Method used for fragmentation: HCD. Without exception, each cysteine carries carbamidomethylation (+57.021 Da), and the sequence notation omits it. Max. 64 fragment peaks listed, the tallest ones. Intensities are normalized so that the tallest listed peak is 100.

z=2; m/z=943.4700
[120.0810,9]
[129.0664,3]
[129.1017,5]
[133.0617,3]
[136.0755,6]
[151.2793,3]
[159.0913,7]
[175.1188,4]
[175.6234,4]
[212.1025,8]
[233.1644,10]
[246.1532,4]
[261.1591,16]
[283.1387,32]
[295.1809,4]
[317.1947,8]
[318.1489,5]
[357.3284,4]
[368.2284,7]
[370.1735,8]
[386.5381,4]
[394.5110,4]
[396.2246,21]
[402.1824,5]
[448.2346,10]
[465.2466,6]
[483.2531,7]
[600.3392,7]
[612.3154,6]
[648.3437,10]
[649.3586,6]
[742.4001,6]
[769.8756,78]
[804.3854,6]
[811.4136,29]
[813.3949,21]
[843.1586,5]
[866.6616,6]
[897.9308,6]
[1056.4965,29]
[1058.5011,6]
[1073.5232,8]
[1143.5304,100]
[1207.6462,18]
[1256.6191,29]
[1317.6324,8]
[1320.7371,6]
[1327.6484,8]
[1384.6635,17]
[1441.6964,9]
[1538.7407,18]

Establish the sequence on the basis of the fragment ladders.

The precursor ion (m/z 943.4700, charge 2+) has a neutral mass of 1884.925 Da.

Take water plus a proton (19.018) as the start and read the y series from the C-terminus:
y1 175.1188: +156.1010 = R
y2 246.1532: +71.0344 = A
y3 317.1947: +71.0415 = A
y4 448.2346: +131.0399 = M
y6 648.3437: +200.1091 = a mass that would fit L/I + S, or T + V
y7 811.4136: +163.0699 = Y
y9 1056.4965: +245.0829 = a mass that would fit M + N
y10 1143.5304: +87.0339 = S
y11 1256.6191: +113.0887 = L/I
y12 1327.6484: +71.0293 = A
y13 1384.6635: +57.0151 = G
y14 1441.6964: +57.0329 = G
y15 1538.7407: +97.0443 = P
MH+ minus the last y ion: 347.19 = a gap, left open

Reading, N- to C-terminus: (347.19 Da)PGGALS(245.0829 Da)Y(200.1091 Da)MAAR (unresolved stretches are given as masses). Each L may be isoleucine.

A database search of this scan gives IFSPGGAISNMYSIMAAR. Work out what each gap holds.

IFS weighs 347.185, for the gap of 347.19.
NM weighs 245.083, for the gap of 245.0829.
SI weighs 200.116, for the gap of 200.1091.
Whole peptide: calculated 1884.923 Da, measured 1884.925.

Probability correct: 0.99
Peak annotations: immonium F 120.0810, int GA 129.0664, immonium Y 136.0755, y1 175.1188, int PGG 212.1025, a2 233.1644, y2 246.1532, b2 261.1591, int PGGA 283.1387, y3 317.1947, int PGGAI 396.2246, y4 448.2346, int PGGAIS 483.2531, b7-H2O 612.3154, y6 648.3437, y15 2+ 769.8756, y16-H2O 2+ 804.3854, y7 811.4136, y16 2+ 813.3949, y9 1056.4965, b11-NH3 1058.5011, y10 1143.5304, y11 1256.6191, y12 1327.6484, y13 1384.6635, y14 1441.6964, y15 1538.7407